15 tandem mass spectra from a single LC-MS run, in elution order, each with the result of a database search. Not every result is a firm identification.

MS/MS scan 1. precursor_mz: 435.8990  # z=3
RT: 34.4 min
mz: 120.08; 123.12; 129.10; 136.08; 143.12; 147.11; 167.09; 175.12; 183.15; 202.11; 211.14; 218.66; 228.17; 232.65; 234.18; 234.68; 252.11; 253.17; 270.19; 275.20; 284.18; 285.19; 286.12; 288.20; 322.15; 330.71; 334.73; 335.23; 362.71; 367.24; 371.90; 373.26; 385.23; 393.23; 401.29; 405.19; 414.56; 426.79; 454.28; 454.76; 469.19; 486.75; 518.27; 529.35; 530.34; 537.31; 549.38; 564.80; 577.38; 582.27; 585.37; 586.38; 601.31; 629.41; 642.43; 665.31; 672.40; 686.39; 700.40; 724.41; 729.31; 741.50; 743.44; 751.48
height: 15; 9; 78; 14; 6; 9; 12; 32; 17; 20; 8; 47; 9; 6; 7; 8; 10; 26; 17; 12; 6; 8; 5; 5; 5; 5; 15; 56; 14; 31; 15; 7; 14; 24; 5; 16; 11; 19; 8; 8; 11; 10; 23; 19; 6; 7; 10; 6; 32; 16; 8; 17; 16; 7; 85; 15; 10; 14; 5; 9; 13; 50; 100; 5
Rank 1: LRPPIM(ox)IM(diox)MR - low / LRPPIM(ox)IMM(diox)R - low
Protein's organism: Homo sapiens
Explained peaks (first sequence): {"175.12": "y1", "469.19": "y3", "582.27": "y4", "729.31": "y5", "270.19": "b2", "367.24": "b3", "232.65": "b4^2", "577.38": "b5", "724.41": "b6", "362.71": "b6^2", "665.31": "y5-CH4SO", "253.17": "b2-NH3", "549.38": "a5"}

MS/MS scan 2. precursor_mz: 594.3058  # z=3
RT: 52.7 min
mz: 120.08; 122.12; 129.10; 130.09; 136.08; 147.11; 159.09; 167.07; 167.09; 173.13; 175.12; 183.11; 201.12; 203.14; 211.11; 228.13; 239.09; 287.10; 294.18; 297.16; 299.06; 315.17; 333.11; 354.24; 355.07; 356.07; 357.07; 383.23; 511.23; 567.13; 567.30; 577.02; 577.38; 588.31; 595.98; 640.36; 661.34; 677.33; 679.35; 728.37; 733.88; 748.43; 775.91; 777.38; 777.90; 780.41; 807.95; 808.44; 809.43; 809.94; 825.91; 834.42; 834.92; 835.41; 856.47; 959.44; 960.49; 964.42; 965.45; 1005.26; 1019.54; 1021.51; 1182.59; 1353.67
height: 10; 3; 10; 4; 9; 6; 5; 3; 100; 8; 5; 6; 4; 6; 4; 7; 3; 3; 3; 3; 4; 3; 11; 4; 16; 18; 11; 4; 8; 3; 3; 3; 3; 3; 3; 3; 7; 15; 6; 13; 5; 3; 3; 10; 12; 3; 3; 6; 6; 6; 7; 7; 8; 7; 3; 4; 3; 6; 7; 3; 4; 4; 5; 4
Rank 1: LNSIGNYYKPW(kyn)FFK - high
Protein's organism: Homo sapiens
Explained peaks: {"147.11": "y1", "294.18": "y2", "728.37": "y5", "856.47": "y6", "1019.54": "y7", "1182.59": "y8", "1353.67": "y10", "677.33": "y10^2", "733.88": "y11^2", "777.38": "y12^2", "834.42": "y13^2", "228.13": "b2", "315.17": "b3", "129.10": "y1-H2O", "130.09": "y1-NH3", "825.91": "y13-NH3^2", "211.11": "b2-NH3", "297.16": "b3-H2O", "588.31": "precursor-H2O^3", "120.08": "F immonium", "136.08": "Y immonium", "159.09": "W immonium", "834.92": "y13^2 iso1"}

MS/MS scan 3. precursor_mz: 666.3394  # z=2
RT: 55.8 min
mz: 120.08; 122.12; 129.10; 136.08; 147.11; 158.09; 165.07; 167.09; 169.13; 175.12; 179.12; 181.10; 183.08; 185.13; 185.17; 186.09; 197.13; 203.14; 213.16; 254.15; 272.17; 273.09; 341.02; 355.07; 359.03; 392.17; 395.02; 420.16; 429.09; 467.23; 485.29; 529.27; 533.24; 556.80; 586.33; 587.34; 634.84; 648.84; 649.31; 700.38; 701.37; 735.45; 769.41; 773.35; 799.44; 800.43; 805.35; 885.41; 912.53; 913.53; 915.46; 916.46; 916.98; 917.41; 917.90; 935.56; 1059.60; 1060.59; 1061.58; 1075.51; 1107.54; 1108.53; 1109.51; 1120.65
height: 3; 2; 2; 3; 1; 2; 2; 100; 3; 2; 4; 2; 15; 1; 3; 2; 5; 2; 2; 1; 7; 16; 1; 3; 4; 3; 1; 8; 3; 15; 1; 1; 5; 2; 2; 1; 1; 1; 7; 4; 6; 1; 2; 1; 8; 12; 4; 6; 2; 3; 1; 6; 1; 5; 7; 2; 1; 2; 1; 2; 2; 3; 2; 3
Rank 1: (fo)-PM(ox)FIVNTNVPR - high
Protein's organism: Homo sapiens
Explained peaks: {"175.12": "y1", "272.17": "y2", "485.29": "y4", "586.33": "y5", "700.38": "y6", "799.44": "y7", "912.53": "y8", "1059.60": "y9", "273.09": "b2", "420.16": "b3", "533.24": "b4", "158.09": "y1-NH3", "392.17": "a3", "120.08": "F immonium"}

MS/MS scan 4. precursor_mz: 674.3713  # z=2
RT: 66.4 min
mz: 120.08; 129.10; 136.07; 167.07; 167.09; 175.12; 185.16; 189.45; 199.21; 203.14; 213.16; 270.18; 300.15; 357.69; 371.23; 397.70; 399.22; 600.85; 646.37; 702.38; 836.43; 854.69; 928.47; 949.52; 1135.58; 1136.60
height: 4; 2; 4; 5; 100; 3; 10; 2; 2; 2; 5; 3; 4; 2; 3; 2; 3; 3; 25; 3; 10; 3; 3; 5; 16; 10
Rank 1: VLGELW(kyn)PLFGGR - high
Protein's organism: Homo sapiens
Explained peaks: {"175.12": "y1", "646.37": "y6", "836.43": "y7", "949.52": "y8", "1135.58": "y10", "213.16": "b2", "270.18": "b3", "399.22": "b4", "702.38": "b6", "185.16": "a2", "371.23": "a4", "300.15": "internal LGE", "120.08": "F immonium"}

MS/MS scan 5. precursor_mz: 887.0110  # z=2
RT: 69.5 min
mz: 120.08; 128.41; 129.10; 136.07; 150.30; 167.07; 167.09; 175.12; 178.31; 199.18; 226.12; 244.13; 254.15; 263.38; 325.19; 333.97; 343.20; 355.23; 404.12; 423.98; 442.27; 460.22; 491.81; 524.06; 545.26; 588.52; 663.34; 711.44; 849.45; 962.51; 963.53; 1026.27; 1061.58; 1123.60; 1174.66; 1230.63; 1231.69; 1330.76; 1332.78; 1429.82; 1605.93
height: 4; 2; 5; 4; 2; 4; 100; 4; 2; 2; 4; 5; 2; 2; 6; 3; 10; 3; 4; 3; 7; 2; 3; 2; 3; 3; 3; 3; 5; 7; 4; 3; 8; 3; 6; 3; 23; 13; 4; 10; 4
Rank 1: DKVVVGIVLWNIFNR picked at isotope +1 - very high
Protein's organism: Homo sapiens
Explained peaks: {"175.12": "y1", "663.34": "y5", "849.45": "y6", "962.51": "y7", "1061.58": "y8", "1174.66": "y9", "1231.69": "y10", "1330.76": "y11", "1429.82": "y12", "244.13": "b2", "343.20": "b3", "442.27": "b4", "711.44": "b7", "226.12": "b2-H2O", "325.19": "b3-H2O", "355.23": "internal VVVG", "120.08": "F immonium"}

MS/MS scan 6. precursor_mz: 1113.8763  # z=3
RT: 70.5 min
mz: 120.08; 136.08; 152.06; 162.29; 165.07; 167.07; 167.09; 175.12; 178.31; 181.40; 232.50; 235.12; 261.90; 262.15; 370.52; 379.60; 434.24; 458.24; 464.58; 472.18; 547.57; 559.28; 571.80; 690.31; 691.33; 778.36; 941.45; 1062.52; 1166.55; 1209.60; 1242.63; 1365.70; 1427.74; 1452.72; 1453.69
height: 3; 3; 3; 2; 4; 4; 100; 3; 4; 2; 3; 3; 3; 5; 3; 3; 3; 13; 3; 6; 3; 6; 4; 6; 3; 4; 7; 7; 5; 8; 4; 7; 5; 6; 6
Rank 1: HPEDVLSYPQLFAAGM(ox)LSGVFTTGIMTPGER picked at isotope +2 - high
Protein's organism: Homo sapiens
Explained peaks: {"175.12": "y1", "458.24": "y4", "559.28": "y5", "690.31": "y6", "1062.52": "y10", "1209.60": "y11", "1365.70": "y13", "1452.72": "y14", "235.12": "b2", "691.33": "b6", "778.36": "b7", "941.45": "b8", "1166.55": "b10", "120.08": "F immonium", "136.08": "Y immonium"}

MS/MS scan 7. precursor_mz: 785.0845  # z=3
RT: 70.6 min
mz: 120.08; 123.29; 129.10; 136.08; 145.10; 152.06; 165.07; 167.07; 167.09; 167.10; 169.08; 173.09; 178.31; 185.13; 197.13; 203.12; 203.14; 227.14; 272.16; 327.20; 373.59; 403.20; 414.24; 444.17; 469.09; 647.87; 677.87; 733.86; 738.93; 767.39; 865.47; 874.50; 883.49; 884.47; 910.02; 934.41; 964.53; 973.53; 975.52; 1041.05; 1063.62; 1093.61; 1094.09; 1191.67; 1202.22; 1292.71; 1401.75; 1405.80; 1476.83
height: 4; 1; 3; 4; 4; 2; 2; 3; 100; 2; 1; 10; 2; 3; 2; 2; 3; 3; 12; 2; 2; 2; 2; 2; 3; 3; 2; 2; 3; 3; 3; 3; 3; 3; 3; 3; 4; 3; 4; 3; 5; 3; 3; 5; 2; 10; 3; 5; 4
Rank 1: TAVMMAASLALTGAVVAHAYYLK picked at isotope +1 - very high
Protein's organism: Homo sapiens
Explained peaks: {"865.47": "y7", "964.53": "y8", "1063.62": "y9", "1191.67": "y11", "1292.71": "y12", "1405.80": "y13", "1476.83": "y14", "738.93": "y14^2", "874.50": "y17^2", "910.02": "y18^2", "975.52": "y19^2", "1041.05": "y20^2", "173.09": "b2", "272.16": "b3", "403.20": "b4", "129.10": "y1-H2O", "145.10": "a2", "327.20": "internal GAVV", "136.08": "Y immonium"}

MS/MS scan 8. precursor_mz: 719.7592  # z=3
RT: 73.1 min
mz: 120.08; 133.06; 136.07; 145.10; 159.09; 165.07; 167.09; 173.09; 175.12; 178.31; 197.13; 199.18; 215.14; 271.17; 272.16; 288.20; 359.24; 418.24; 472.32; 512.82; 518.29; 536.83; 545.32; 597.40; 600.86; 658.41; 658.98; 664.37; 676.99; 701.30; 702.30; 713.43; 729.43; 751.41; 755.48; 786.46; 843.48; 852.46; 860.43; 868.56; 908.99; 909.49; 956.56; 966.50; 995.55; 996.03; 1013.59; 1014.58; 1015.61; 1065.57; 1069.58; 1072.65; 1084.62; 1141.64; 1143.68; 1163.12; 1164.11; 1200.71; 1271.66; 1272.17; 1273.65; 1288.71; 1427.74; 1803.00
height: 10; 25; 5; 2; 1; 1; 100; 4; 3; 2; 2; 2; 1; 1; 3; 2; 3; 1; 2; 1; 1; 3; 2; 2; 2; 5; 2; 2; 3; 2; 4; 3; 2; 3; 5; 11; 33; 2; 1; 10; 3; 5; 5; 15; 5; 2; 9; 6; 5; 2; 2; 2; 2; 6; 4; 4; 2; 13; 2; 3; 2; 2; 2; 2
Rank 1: TRLLITGLFGAGLGGAWLALR picked at isotope +1 - very high
Protein's organism: Homo sapiens
Explained peaks: {"175.12": "y1", "288.20": "y2", "359.24": "y3", "472.32": "y4", "658.41": "y5", "729.43": "y6", "786.46": "y7", "843.48": "y8", "956.56": "y9", "1013.59": "y10", "1084.62": "y11", "1141.64": "y12", "1288.71": "y13", "597.40": "b5", "755.48": "b7", "868.56": "b8", "1015.61": "b9", "1072.65": "b10", "536.83": "b10^2", "1143.68": "b11", "1200.71": "b12", "600.86": "b12^2", "271.17": "y2-NH3", "713.43": "precursor-H2O^3", "272.16": "internal ITG", "120.08": "F immonium", "159.09": "W immonium"}

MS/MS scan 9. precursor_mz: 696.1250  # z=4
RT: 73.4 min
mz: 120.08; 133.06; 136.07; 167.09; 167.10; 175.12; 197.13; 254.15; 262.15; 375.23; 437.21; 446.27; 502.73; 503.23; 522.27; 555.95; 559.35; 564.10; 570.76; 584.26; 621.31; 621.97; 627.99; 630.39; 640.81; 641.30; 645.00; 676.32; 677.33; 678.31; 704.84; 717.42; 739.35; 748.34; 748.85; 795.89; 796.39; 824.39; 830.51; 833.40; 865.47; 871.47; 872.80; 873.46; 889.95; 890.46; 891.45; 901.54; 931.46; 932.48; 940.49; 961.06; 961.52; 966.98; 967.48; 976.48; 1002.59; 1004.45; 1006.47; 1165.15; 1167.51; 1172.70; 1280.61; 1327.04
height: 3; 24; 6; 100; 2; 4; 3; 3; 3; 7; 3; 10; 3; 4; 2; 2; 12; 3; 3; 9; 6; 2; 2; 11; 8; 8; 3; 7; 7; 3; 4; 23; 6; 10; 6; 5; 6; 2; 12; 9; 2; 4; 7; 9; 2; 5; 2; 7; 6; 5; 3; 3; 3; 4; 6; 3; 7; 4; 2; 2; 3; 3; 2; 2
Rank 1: DRIHSTYMYLAGSIGLTALSAIAISR picked at isotope +1 - very high
Protein's organism: Homo sapiens
Explained peaks: {"175.12": "y1", "262.15": "y2", "375.23": "y3", "446.27": "y4", "559.35": "y5", "630.39": "y6", "717.42": "y7", "830.51": "y8", "901.54": "y9", "1002.59": "y10", "1172.70": "y12", "522.27": "b4", "437.21": "b7^2", "1004.45": "b8", "502.73": "b8^2", "1167.51": "b9", "584.26": "b9^2", "1280.61": "b10", "640.81": "b10^2", "676.32": "b11^2", "704.84": "b12^2", "748.34": "b13^2", "833.40": "b15^2", "889.95": "b16^2", "940.49": "b17^2", "739.35": "b13-H2O^2", "795.89": "b14-H2O^2", "796.39": "b14-NH3^2", "824.39": "b15-H2O^2", "931.46": "b17-H2O^2", "966.98": "b18-H2O^2", "967.48": "b18-NH3^2", "136.07": "Y immonium", "503.23": "b8^2 iso1", "641.30": "b10^2 iso1"}

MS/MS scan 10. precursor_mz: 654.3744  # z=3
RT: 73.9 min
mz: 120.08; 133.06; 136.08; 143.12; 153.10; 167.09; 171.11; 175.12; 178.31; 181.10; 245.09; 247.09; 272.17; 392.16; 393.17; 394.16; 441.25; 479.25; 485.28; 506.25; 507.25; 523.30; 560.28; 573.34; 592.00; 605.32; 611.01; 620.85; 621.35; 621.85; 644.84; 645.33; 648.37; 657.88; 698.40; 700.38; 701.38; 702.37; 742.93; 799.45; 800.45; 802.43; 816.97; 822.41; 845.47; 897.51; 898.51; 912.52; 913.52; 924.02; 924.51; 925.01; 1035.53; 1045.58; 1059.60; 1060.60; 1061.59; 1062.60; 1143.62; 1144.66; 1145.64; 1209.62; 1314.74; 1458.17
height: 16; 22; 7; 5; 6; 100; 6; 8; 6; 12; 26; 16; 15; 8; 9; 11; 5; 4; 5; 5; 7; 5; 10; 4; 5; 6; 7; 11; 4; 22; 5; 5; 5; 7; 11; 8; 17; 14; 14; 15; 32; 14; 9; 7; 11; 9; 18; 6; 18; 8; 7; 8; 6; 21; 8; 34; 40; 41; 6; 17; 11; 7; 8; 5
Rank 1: IGTGFGLGIVFSLTFFKR picked at isotope +1 - very high
Protein's organism: Homo sapiens
Explained peaks: {"175.12": "y1", "698.40": "y5", "898.51": "y7", "1045.58": "y8", "523.30": "y8^2", "1144.66": "y9", "1314.74": "y11", "657.88": "y11^2", "742.93": "y13^2", "924.02": "y17^2", "171.11": "b2", "1062.60": "b11", "441.25": "y7-NH3^2", "620.85": "y10-NH3^2", "153.10": "b2-H2O", "897.51": "b10-H2O", "143.12": "a2", "648.37": "precursor-NH3^3", "120.08": "F immonium"}

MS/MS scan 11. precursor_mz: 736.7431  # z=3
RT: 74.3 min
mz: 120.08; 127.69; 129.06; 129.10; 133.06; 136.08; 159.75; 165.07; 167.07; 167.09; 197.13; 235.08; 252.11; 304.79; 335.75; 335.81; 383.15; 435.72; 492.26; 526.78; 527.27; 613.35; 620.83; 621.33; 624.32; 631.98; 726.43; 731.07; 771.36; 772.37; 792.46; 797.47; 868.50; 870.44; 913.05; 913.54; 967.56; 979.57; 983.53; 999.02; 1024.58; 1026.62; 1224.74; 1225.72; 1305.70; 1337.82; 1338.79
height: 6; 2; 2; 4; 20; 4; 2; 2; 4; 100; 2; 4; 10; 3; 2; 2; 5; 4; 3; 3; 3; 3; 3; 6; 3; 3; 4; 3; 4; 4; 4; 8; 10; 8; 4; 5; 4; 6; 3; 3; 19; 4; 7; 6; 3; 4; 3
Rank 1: NHMAVAFVLSLGVAALYKFR picked at isotope +1 - very high
Protein's organism: Homo sapiens
Explained peaks: {"613.35": "y4", "726.43": "y5", "797.47": "y6", "868.50": "y7", "967.56": "y8", "1024.58": "y9", "792.46": "y14^2", "913.05": "y17^2", "252.11": "b2", "383.15": "b3", "771.36": "b7", "870.44": "b8", "435.72": "b8^2", "983.53": "b9", "492.26": "b9^2", "620.83": "b12^2", "235.08": "b2-NH3", "527.27": "b10-NH3^2", "120.08": "F immonium", "136.08": "Y immonium", "621.33": "b12^2 iso1"}

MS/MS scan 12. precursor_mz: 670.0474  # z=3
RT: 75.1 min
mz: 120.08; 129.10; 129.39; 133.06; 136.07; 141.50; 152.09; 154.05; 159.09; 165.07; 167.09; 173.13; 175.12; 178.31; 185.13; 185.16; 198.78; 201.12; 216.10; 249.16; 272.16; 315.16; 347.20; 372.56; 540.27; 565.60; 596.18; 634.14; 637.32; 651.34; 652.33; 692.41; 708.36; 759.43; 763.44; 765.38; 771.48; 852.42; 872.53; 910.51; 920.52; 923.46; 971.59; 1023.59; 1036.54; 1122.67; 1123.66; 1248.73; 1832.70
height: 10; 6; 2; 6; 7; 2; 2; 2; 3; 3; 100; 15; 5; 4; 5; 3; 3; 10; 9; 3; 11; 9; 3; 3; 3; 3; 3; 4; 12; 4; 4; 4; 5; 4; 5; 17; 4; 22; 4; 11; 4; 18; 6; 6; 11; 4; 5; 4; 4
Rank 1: TVAIIGGFLVLASGAGELYR picked at isotope +1 - very high
Protein's organism: Homo sapiens
Explained peaks: {"175.12": "y1", "637.32": "y5", "708.36": "y6", "765.38": "y7", "852.42": "y8", "923.46": "y9", "1036.54": "y10", "201.12": "b2", "272.16": "b3", "759.43": "b8", "872.53": "b9", "971.59": "b10", "173.13": "a2", "216.10": "internal ASG", "120.08": "F immonium", "136.07": "Y immonium"}

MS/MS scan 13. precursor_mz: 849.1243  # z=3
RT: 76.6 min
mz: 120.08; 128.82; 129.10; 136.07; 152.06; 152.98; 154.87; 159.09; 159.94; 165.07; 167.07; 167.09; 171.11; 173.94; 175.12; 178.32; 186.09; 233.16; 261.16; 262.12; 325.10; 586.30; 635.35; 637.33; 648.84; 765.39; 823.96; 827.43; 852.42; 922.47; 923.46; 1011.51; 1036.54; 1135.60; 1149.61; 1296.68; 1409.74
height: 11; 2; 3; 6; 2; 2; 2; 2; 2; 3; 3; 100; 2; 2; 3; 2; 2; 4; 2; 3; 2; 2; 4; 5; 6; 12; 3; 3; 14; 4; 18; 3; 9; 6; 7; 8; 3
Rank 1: MYSRTVAIIGGFLVLASGAGELYR picked at isotope +1 - high
Protein's organism: Homo sapiens
Explained peaks: {"175.12": "y1", "637.33": "y5", "765.39": "y7", "852.42": "y8", "923.46": "y9", "1036.54": "y10", "1135.60": "y11", "922.47": "b8", "1149.61": "b11", "1296.68": "b12", "648.84": "b12^2", "1409.74": "b13", "171.11": "internal VA", "186.09": "internal GAG", "233.16": "internal FL-CO", "261.16": "internal FL", "262.12": "internal GGF", "120.08": "F immonium", "136.07": "Y immonium"}

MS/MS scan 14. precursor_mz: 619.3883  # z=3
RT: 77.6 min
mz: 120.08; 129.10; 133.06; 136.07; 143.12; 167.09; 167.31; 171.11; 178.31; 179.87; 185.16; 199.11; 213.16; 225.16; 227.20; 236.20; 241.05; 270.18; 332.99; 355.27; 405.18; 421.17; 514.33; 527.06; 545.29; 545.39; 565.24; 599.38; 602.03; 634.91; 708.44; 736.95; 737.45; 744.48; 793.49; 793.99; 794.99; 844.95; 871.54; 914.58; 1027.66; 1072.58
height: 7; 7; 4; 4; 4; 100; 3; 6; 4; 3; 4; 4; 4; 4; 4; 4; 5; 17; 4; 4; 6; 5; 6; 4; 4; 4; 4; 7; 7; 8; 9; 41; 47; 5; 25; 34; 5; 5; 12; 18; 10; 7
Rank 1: LGVIGFAGLIGLLLARGSK picked at isotope +1 - very high
Protein's organism: Homo sapiens
Explained peaks: {"744.48": "y7", "914.58": "y9", "1027.66": "y10", "514.33": "y10^2", "599.38": "y12^2", "634.91": "y13^2", "708.44": "y14^2", "736.95": "y15^2", "793.49": "y16^2", "871.54": "y18^2", "171.11": "b2", "270.18": "b3", "129.10": "y1-H2O", "143.12": "a2", "120.08": "F immonium", "737.45": "y15^2 iso1", "793.99": "y16^2 iso1"}

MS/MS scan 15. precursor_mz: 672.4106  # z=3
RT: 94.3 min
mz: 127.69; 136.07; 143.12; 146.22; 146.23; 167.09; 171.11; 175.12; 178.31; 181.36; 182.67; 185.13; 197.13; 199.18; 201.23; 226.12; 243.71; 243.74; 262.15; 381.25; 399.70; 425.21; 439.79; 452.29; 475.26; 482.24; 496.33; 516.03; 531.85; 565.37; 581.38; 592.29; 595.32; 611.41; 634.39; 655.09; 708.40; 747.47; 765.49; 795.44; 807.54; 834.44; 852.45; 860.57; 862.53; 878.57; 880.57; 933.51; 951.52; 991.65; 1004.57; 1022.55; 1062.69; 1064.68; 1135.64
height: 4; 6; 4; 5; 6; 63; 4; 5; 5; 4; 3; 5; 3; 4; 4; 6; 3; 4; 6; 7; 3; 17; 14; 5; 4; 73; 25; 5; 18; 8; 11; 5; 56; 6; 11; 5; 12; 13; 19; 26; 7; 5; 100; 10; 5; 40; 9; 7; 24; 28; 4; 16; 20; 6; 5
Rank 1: APVLALSLLLAVGSLIGYSR picked at isotope +2 - very high
Protein's organism: Homo sapiens
Explained peaks: {"175.12": "y1", "262.15": "y2", "425.21": "y3", "482.24": "y4", "595.32": "y5", "708.40": "y6", "795.44": "y7", "852.45": "y8", "951.52": "y9", "1022.55": "y10", "1135.64": "y11", "381.25": "b4", "452.29": "b5", "565.37": "b6", "765.49": "b8", "878.57": "b9", "991.65": "b10", "1062.69": "b11", "834.44": "y8-H2O", "933.51": "y9-H2O", "634.39": "b7-H2O", "747.47": "b8-H2O", "860.57": "b9-H2O", "143.12": "internal AV-CO", "171.11": "internal AV", "185.13": "internal LA", "197.13": "internal PV", "136.07": "Y immonium"}

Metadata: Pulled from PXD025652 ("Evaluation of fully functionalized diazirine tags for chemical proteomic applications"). This one is from Homo sapiens. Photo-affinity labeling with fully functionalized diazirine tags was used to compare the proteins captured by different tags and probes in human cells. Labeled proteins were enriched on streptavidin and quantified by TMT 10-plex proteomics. Digestion of the proteins employed trypsin. The measurements used Orbitrap Fusion Lumos as the mass spectrometer and HCD for fragmentation.